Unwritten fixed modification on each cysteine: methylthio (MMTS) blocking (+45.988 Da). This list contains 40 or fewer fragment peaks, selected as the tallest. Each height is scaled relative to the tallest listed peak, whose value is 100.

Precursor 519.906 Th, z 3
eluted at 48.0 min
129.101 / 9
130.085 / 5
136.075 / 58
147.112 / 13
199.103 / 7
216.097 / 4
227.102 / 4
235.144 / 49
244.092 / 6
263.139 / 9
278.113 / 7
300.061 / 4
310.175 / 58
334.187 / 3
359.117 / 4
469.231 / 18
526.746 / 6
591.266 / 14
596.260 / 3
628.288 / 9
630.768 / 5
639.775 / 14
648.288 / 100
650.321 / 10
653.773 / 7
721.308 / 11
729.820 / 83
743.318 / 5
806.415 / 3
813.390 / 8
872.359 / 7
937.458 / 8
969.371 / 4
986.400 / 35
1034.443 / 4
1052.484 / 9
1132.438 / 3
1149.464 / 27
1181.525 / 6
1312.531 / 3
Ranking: {"VYNEDMRPQDYK": "confident, 99%"}
Mods: none | Elemental formula: C67H100N18O23S | Monoisotopic mass: 1556.6929 Da | Matched intensity: 78% | Bond coverage: 9 of 11 | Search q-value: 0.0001 | Observed mass: 1556.696 Da
Ion assignments: 147.112 -> y(1), 310.175 -> y(2), 650.321 -> y(5), 806.415 -> y(6), 937.458 -> y(7), 469.231 -> y(7)^2+, 1052.484 -> y(8), 526.746 -> y(8)^2+, 1181.525 -> y(9), 591.266 -> y(9)^2+, 648.288 -> y(10)^2+, 729.820 -> y(11)^2+, 263.139 -> b(2), 129.101 -> y(1)-H2O, 130.085 -> y(1)-NH3, 639.775 -> y(10)-NH3^2+, 721.308 -> y(11)-NH3^2+, 235.144 -> a(2), 216.097 -> NE-CO internal, 244.092 -> NE internal, 278.113 -> YN internal, 359.117 -> NED internal, 136.075 -> immonium Y

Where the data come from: The proteins underwent trypsin digestion. The instrument in this experiment was LTQ Orbitrap Elite.